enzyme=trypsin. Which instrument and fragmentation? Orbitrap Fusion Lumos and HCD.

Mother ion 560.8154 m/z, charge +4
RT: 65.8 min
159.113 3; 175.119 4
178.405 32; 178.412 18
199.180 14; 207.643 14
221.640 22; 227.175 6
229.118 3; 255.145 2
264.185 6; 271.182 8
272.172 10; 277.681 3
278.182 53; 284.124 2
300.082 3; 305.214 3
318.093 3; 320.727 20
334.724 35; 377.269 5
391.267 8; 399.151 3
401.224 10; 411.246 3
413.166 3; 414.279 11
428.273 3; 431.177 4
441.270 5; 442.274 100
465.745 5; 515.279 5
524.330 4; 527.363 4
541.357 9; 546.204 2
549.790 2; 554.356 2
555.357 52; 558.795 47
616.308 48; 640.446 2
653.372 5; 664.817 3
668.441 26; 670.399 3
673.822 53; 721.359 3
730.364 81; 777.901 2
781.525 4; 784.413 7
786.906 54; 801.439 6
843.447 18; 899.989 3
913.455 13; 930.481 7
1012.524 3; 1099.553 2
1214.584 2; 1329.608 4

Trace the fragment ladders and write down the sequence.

The precursor's neutral mass is 2239.232 Da, given m/z 560.8154 and charge 4+.

The y-ion series, read from the C-terminus, with a start of 19.018 (water plus a proton):
y1 175.119: +156.101 = R
y2 272.172: +97.053 = P
y3 428.273: +156.101 = R
y4 541.357: +113.084 = L/I
y5 670.399: +129.042 = E
y6 801.439: +131.040 = M
y7 930.481: +129.042 = E
Gap from the last y ion to MH+: 1309.76 = a stretch that the mass alone does not identify

With a proton (1.007) as the starting point, the b ladder from the N-terminus reads:
b1 442.274: +441.267 = H with the terminal +304.21
b2 555.357: +113.083 = L/I
b3 668.441: +113.084 = L/I
b4 781.525: +113.084 = L/I

The complement of y 930.481 lies 529.24 from b 781.525: a stretch that the mass alone does not identify

So far the sequence reads (+304.21)-HLLL<gap 529.24>EMELRPR, with masses in place of the unread parts. Leu and Ile weigh the same, so both are written L.

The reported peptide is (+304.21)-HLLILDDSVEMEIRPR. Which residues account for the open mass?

Gap 529.24 -> LDDSV (529.238)
Total: 2239.232 Da calculated, 2239.232 Da from the precursor.

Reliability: confident
Peak labels:
m/z 175.119: y1
m/z 199.180: int. LL-CO
m/z 221.640: b1^2+
m/z 227.175: int. LL
m/z 229.118: int. LD
m/z 255.145: y2-NH3
m/z 271.182: y4^2+
m/z 272.172: y2
m/z 278.182: b2^2+
m/z 300.082: int. DDS-H2O
m/z 305.214: intact tag
m/z 318.093: int. DDS
m/z 334.724: b3^2+
m/z 391.267: b4^2+
m/z 401.224: y6^2+
m/z 411.246: y3-NH3
m/z 414.279: a1
m/z 428.273: y3
m/z 431.177: int. LDDS
m/z 442.274: b1
m/z 465.745: y7^2+
m/z 515.279: y8^2+
m/z 524.330: y4-NH3
m/z 527.363: a2
m/z 541.357: y4
m/z 549.790: y9-H2O^2+
m/z 555.357: b2
m/z 558.795: y9^2+
m/z 616.308: y10^2+
m/z 640.446: a3
m/z 653.372: y5-NH3
m/z 664.817: y11-H2O^2+
m/z 668.441: b3
m/z 670.399: y5
m/z 673.822: y11^2+
m/z 721.359: y12-H2O^2+
m/z 730.364: y12^2+
m/z 777.901: y13-H2O^2+
m/z 781.525: b4
m/z 784.413: y6-NH3
m/z 786.906: y13^2+
m/z 801.439: y6
m/z 843.447: y14^2+
m/z 899.989: y15^2+
m/z 913.455: y7-NH3
m/z 930.481: y7
m/z 1012.524: y8-NH3
m/z 1099.553: y9-NH3
m/z 1214.584: y10-NH3
m/z 1329.608: y11-NH3